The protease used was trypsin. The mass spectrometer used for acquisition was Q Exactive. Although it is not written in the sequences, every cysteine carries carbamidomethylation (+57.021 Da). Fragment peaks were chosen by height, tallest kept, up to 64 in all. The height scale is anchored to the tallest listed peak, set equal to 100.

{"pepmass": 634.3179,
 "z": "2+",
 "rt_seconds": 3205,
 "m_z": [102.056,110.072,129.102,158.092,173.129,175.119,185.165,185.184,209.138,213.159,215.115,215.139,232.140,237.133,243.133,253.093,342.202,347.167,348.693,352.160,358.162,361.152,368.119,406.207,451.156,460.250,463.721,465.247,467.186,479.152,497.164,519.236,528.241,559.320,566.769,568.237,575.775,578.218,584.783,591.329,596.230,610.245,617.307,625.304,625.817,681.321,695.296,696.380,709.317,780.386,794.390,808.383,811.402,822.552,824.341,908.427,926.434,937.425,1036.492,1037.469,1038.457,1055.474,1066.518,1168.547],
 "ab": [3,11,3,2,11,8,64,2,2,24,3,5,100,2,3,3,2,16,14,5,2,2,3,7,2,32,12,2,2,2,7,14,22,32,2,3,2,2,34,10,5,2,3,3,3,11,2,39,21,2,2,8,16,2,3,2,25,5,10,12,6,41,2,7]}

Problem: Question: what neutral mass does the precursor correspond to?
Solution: Computed: 1266.621 Da. Method: (m/z − 1.00728) × 2.

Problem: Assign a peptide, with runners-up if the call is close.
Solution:
  VLEDDHVIDGR: near certain, 99%

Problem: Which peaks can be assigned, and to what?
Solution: 102.056 [immonium E]; 110.072 [immonium H]; 158.092 [y1-NH3]; 175.119 [y1]; 185.165 [a2]; 209.138 [int(HV-CO)]; 213.159 [b2]; 215.115 [y2-NH3]; 215.139 [int(LE-CO)]; 232.140 [y2]; 237.133 [int(HV)]; 243.133 [int(LE)]; 253.093 [int(DH)]; 342.202 [b3]; 347.167 [y3]; 348.693 [y6++]; 352.160 [int(DHV)]; 358.162 [int(LED)]; 368.119 [int(DDH)]; 406.207 [y7++]; 460.250 [y4]; 463.721 [y8++]; 465.247 [int(DHVI)]; 467.186 [int(DDHV)]; 497.164 [int(EDDH)]; 519.236 [y9-H2O++]; 528.241 [y9++]; 559.320 [y5]; 575.775 [y10-H2O++]; 584.783 [y10++]; 681.321 [a6]; 696.380 [y6]; 709.317 [b6]; 780.386 [a7]; 808.383 [b7]; 811.402 [y7]; 908.427 [y8-H2O]; 926.434 [y8]; 1036.492 [b9]; 1037.469 [y9-H2O]; 1055.474 [y9]; 1168.547 [y10]

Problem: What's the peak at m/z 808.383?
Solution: The identity of the m/z 808.383 peak is b7: the first 7 residues (VLEDDHV), charge 1+.

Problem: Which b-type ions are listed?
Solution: b2, b3, b6, b7 and b9.

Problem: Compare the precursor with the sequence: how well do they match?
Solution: The m/z calculates to 634.3175, so the error is +0.6 ppm.

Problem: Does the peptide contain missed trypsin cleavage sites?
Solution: Zero.